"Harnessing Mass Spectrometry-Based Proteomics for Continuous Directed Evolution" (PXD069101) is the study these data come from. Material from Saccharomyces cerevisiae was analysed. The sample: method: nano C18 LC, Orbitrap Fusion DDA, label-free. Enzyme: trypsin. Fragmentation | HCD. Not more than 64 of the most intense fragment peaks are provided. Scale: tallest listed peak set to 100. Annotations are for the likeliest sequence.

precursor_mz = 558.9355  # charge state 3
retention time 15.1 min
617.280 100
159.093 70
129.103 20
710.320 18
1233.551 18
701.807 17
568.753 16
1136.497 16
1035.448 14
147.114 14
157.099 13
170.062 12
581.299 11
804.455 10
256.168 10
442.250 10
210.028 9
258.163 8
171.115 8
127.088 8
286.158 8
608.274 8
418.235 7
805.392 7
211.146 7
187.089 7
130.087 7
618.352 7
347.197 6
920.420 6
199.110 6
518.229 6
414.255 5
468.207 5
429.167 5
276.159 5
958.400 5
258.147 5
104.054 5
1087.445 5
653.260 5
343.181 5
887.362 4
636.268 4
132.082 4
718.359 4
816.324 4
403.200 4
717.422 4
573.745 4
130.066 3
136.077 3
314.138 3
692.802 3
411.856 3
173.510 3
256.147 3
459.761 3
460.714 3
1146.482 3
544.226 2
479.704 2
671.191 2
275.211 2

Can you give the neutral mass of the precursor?
Taking the proton mass 1.00728 off the m/z and then multiplying by 3 gives 1673.785 Da.

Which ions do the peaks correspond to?
147.114 [y1]; 276.159 [y2]; 347.197 [y3]; 418.235 [y4]; 581.299 [y5]; 718.359 [y6]; 805.392 [y7]; 403.200 [y7++]; 920.420 [y8]; 460.714 [y8++]; 1035.448 [y9]; 518.229 [y9++]; 1136.497 [y10]; 568.753 [y10++]; 1233.551 [y11]; 617.280 [y11++]; 710.320 [y12++]; 157.099 [b2]; 256.168 [b3]; 442.250 [b4]; 130.087 [y1-NH3]; 258.147 [y2-H2O]; 608.274 [y11-H2O++]; 701.807 [y12-NH3++]; 129.103 [a2]; 414.255 [a4]; 171.115 [int PT-CO]; 199.110 [int PT]; 258.163 [int VW-CO]; 286.158 [int VW]; 314.138 [int PTD]; 343.181 [int GVW]; 429.167 [int PTDD]; 653.260 [int PTDDSH]; 136.077 [imm(Y)]; 159.093 [imm(W)]

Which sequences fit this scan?
VGVWPTDDSHYAAEK - 0.99